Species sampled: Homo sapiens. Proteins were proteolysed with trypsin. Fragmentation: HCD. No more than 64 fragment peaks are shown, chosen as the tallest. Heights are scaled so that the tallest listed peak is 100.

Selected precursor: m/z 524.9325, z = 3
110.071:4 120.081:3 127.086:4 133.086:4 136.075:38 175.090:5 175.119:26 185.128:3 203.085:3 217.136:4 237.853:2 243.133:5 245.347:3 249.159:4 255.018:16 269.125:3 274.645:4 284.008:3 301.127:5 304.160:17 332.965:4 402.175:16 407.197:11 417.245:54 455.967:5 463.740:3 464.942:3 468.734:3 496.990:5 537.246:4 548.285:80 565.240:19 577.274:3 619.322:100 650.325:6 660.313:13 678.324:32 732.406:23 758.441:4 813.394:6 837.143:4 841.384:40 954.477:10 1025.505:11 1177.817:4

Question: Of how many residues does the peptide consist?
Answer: Length: 12 residues.

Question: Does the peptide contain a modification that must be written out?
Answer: No, nothing to report.

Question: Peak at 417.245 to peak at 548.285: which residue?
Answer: They sit 131.040 apart, and that matches methionine (M) (residue mass 131.040).

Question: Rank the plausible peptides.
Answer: TYHYLYLAMLER
Assignment confidence: 99%

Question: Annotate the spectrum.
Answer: 110.07 [H immonium], 136.08 [Y immonium], 175.09 [int. AM-CO], 175.12 [y1], 185.13 [int. LA], 203.09 [int. AM], 243.13 [int. LE], 274.65 [y4(2+)], 301.13 [int. YH], 304.16 [y2], 402.18 [b3], 417.25 [y3], 468.73 [b7-H2O(2+)], 537.25 [a4], 548.29 [y4], 565.24 [b4], 577.27 [int. YHYL], 619.32 [y5], 650.33 [a5], 660.31 [b5-H2O], 678.32 [b5], 732.41 [y6], 813.39 [a6], 841.38 [b6], 954.48 [b7], 1025.51 [b8]

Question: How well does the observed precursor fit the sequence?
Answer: A theoretical m/z of 524.9342 puts the error at -3.2 ppm.

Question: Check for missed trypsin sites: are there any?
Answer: It has none.

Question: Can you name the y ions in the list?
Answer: y1, y2, y3, y4, y5 and y6.

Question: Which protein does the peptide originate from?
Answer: Protein fem-1 homolog B (FEM1B, Q9UK73), residues 272 to 283.